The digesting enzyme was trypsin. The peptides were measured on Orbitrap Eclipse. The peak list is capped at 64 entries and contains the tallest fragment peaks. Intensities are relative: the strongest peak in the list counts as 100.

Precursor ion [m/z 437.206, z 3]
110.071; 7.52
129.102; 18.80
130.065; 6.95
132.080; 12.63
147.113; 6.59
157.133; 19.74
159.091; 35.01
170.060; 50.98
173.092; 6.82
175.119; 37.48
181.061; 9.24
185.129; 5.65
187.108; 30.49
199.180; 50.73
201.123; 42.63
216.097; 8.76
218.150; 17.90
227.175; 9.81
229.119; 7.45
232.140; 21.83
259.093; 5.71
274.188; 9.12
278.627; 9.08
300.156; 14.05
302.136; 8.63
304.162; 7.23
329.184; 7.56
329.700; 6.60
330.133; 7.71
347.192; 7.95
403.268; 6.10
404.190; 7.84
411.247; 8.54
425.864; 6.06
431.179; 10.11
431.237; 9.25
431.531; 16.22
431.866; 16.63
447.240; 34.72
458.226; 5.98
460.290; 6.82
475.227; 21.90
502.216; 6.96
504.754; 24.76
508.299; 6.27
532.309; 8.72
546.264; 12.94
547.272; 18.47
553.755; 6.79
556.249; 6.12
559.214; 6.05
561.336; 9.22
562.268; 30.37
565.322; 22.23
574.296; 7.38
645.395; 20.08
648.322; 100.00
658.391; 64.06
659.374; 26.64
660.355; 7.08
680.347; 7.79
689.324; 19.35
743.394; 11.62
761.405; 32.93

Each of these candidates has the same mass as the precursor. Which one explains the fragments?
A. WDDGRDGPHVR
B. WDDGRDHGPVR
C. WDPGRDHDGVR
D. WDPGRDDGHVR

Which one? A, WDDGRDGPHVR.

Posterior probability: 99%
Fragment matches:
110.07,imm(H)
159.09,imm(W)
175.12,y1
274.19,y2
411.25,y3
431.53,parent-NH3+++
431.87,parent-NH3+++ isotope
447.24,y8++
504.75,y9++
508.30,y4
553.76,y10-NH3++
562.27,y10++
565.32,y5
680.35,y6
Likely interfering peptide: ILTAEEAK, charge 2, m/z 437.75; its peaks: y1 147.11, y2 218.15, b2 227.18, y3 347.19, y5 547.27, y6 648.32, y7 761.41